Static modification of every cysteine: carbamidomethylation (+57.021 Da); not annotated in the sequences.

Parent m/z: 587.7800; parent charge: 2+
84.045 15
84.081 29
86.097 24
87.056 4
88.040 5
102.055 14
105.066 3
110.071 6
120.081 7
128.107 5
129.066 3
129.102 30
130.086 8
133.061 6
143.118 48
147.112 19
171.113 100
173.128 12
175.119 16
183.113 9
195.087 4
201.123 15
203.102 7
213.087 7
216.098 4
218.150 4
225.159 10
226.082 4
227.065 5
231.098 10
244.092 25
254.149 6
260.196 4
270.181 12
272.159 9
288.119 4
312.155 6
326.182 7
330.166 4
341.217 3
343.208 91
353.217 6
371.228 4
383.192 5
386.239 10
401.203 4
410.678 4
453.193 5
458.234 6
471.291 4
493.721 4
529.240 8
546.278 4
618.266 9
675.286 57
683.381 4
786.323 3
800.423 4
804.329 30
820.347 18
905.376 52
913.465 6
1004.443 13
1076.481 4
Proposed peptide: VAVTEGCDPAR, firm, 99%
Formula: C47H79N15O18S; Precursor error: +0.5 ppm; Bond coverage: 8 of 10; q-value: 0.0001; From protein: Filamin A (flna, A0A671TIY6); Species: Sparus aurata; Precursor neutral mass: 1173.545 Da
Assigned peaks:
  175.119 y1
  343.208 y3
  458.234 y4
  618.266 y5
  675.286 y6
  804.329 y7
  905.376 y8
  453.193 y8 2+
  1004.443 y9
  171.113 b2
  270.181 b3
  371.228 b4
  326.182 y3-NH3
  786.323 y7-H2O
  493.721 y9-H2O 2+
  529.240 y10-H2O 2+
  353.217 b4-H2O
  143.118 a2
  173.128 internal VT-CO
  183.113 internal VT-H2O
  201.123 internal VT
  203.102 internal TE-CO
  213.087 internal DP
  231.098 internal TE
  254.149 internal AVT-H2O
  272.159 internal AVT
  288.119 internal TEG
  312.155 internal VTE-H2O
  330.166 internal VTE
  401.203 internal AVTE
  84.045 immonium E-H2O
  88.040 immonium D
  102.055 immonium E

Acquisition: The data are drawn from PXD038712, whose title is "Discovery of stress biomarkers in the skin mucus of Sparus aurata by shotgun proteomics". Source organism: Sparus aurata. Experimental condition: material: skin mucus; treatment: hypoxia. Enzyme: trypsin. These spectra were measured on Q Exactive.